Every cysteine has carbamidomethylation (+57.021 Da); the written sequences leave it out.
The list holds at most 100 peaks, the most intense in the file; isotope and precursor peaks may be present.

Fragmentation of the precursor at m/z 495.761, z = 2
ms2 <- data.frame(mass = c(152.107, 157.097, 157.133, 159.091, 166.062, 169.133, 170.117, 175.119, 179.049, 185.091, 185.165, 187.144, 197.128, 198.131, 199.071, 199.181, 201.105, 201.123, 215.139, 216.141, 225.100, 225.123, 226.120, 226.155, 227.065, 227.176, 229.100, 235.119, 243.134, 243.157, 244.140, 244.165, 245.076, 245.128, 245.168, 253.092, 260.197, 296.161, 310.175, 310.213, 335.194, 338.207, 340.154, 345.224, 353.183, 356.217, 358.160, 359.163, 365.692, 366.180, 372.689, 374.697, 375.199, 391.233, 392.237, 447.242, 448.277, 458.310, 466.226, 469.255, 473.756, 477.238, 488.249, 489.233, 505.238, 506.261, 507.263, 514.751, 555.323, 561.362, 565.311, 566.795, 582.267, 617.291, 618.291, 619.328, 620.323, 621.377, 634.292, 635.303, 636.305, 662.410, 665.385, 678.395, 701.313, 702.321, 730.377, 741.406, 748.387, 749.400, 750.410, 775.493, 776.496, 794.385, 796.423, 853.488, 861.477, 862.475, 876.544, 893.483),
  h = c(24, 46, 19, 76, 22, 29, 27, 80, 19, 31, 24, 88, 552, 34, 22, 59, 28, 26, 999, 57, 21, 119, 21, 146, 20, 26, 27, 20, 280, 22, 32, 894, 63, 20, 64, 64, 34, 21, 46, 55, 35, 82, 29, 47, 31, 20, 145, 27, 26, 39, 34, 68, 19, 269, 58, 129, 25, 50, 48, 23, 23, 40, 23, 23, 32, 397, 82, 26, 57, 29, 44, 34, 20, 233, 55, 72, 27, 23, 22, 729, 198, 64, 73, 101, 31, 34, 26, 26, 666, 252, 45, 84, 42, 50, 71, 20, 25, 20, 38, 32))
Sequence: ELLEDFPK
Chance of being right: 99%
Modifications: none
Molecular formula: C46H71N9O15
Theoretical neutral mass: 989.5070 Da
Matched intensity: 64%
Bond coverage: 6 of 7
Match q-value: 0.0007
Organism: Aquifex aeolicus
Observed mass: 989.507 Da
Stretches of unproven order: P7-K8
Fragment ions: 199.18 LL-CO internal, 215.14 a2, 216.14 a2 M+1, 225.12 b2-H2O, 226.16 y2-H2O, 227.07 ED-H2O internal, 227.18 LL internal, 243.13 b2, 244.17 y2, 245.08 ED internal, 245.13 FP internal, 245.17 y2 M+1, 338.21 b3-H2O, 356.22 b3, 358.16 LED internal, 359.16 LED internal M+1, 365.69 y6-H2O++, 366.18 y6-NH3++, 374.70 y6++, 375.20 y6++ M+1, 391.23 y3, 392.24 y3 M+1, 488.25 y4-H2O, 489.23 y4-NH3, 506.26 y4, 507.26 y4 M+1, 617.29 y5-H2O, 618.29 y5-H2O M+1, 635.30 y5, 636.31 y5 M+1, 730.38 y6-H2O, 748.39 y6, 861.48 y7, 862.48 y7 M+1

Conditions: Species of origin: Aquifex aeolicus. The proteins were cleaved with trypsin. Tandem mass spectra were obtained on Q Exactive by means of HCD fragmentation.